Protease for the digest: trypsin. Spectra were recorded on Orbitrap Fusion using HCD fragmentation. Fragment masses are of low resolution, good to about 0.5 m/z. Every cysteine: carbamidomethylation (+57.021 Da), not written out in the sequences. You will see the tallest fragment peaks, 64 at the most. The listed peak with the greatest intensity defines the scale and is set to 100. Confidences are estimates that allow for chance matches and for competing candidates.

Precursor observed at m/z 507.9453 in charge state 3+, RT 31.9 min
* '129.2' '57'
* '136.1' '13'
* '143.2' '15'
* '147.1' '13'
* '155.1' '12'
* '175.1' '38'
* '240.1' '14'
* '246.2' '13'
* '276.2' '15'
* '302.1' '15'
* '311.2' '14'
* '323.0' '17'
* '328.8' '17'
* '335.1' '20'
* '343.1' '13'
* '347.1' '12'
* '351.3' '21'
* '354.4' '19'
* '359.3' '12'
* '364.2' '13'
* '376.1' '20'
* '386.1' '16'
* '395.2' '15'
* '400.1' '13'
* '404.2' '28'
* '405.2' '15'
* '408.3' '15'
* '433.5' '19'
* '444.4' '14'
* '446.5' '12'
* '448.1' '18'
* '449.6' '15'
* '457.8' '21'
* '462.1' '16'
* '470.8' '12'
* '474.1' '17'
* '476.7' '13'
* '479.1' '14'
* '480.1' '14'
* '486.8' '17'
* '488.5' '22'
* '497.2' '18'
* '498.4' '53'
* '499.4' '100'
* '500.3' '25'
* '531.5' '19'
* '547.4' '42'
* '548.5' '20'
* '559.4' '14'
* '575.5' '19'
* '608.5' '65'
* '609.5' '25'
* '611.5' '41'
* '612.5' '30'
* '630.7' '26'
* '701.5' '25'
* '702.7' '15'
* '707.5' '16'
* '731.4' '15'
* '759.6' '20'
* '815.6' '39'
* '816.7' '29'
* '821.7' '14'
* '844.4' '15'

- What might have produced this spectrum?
  YRINPGNVGFKEK
Chance of being right: 0.99
Other contenders: n/a

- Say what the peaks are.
  129.2 = y1-H2O, 276.2 = y2, 323.0 = b5^2, 351.3 = b6^2, 354.4 = y6^2, 404.2 = y3, 408.3 = b7^2, 457.8 = b8^2, 488.5 = y9^2, 547.4 = b4, 548.5 = b4 isotope, 608.5 = y5, 609.5 = y5 isotope, 701.5 = b6, 707.5 = y6, 815.6 = b7

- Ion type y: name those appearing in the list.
  y2, y3, y5, y6 and y9.

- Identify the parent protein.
  4-hydroxy-3-methylbut-2-en-1-yl diphosphate synthase (flavodoxin) (ispG, A0A2N9AUL0), residues 140 to 152.